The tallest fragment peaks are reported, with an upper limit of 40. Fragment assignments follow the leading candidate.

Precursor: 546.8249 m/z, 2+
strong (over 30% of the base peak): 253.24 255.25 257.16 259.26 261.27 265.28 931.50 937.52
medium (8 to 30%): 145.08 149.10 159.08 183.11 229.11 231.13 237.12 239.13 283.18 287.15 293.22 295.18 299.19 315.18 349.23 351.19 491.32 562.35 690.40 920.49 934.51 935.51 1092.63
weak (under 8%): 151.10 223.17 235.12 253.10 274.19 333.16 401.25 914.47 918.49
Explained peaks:
257.16 → y2-NH3
1092.63 → prec
491.32 → b2
562.35 → b3
274.19 → y2
Ranking: {"[TMTpro]-VSAQEVR": "90%"}
Modifications: a TMTpro tag on the N-terminus
Explained intensity: 14%
Bonds covered: 3 of 6
Neutral mass: 1091.635 Da
Stretches of unproven order: V1-S2, Q4-E5, V6-R7

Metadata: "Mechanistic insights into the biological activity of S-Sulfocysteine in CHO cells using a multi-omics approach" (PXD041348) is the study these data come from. organism=Cricetulus griseus. Recorded for this sample: run type: fraction series; strain: CHO-K1 GS; material: cells; extract: tryptic peptides, high pH reversed-phase fraction; fraction: fraction 1. The protease used was trypsin. Tandem mass spectra were obtained on timsTOF Pro.